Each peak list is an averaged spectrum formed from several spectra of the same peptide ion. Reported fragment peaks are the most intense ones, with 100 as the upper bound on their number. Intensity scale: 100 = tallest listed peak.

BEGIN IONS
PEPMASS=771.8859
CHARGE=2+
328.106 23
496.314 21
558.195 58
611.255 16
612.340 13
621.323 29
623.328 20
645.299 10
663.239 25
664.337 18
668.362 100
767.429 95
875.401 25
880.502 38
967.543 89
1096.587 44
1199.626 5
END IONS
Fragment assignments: 496.314 [y4]; 668.362 [y6 +GD]; 767.429 [y7 +V]; 880.502 [y8 +I]; 967.543 [y9 +S]; 1096.587 [y10 +E]; 663.239 [b6]; 875.401 [b8 +IV]; 328.106 [b3-H2O]; 558.195 [b5-H2O]
Assignment: DTETESIVGDLHVK
Confidence: fairly high, 90%
Modifications: none; Residues whose order the peaks leave open: D1-T4, G9-D10, L11-K14

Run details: The sample material stems from Zea mays. Fragmentation used: CID.